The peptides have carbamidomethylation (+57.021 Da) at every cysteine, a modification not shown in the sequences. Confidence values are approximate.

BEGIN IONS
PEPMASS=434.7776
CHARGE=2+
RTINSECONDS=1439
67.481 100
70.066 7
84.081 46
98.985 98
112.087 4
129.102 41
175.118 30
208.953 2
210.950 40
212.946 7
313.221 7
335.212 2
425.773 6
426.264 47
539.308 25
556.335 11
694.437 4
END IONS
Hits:
* KALPQRR, very likely, 95%
Modifications: none | Calculated monoisotopic mass: 867.5403 Da | Mass error: +0.4 ppm | Cleavages seen: 3 of 6 | From protein: Adenine DNA glycosylase (mutY, Q88R48) | Position in protein: 226-232 | Precursor neutral mass: 867.541 Da | Order not fixed by the main ion series: K1-A2, P4-R6
Fragment assignments:
| m/z | ion |
|---|---|
| 426.264 | precursor-NH3++ |
| 84.081 | immonium K-NH3 |
| 175.118 | y(1) |
| 539.308 | y(4)-NH3 |
| 556.335 | y(4) |
| 313.221 | b(3) |
| 70.066 | immonium P |
| 425.773 | precursor-H2O++ |
| 112.087 | immonium R-NH3 |
| 694.437 | b(6) |
| 335.212 | y(5)++ |

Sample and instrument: Sample origin: Pseudomonas putida KT2440. Sample details: strain: PaW85 (KT2440 isogenic); material: whole cells; genotype: wild type; medium: M9 glucose + casamino acids; time: mid-log phase. Protease for the digest: trypsin. Acquisition instrument: LTQ Orbitrap XL.